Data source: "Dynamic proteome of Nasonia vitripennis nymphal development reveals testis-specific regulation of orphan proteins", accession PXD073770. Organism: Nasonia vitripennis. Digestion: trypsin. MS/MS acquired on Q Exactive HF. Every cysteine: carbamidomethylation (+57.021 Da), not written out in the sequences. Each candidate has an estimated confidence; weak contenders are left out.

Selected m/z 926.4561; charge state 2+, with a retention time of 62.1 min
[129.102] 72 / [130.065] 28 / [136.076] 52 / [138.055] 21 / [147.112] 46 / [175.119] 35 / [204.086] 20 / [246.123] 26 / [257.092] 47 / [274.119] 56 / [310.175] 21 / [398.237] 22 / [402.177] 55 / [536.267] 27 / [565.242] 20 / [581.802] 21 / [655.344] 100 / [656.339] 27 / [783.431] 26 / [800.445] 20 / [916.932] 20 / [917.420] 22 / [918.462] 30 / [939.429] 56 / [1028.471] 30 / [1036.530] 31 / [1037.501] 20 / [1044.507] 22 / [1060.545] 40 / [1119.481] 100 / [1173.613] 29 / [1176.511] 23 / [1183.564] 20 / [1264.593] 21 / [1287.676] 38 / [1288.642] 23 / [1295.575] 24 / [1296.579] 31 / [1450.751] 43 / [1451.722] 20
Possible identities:
  AW(+15.99)QYNLNYKPFTYK - likely
Observed mass: 1850.898 Da
Labelled peaks: y5 = 655.34 | y1-18 = 129.10 | b2 = 274.12 | b3 = 402.18 | imm(Y) = 136.08 | y1 = 147.11 | y11 = 1450.75 | y8 = 1060.55 | y10 = 1287.68 | y9 = 1173.61 | y6 = 783.43 | a2 = 246.12 | y2 = 310.18 | b4 = 565.24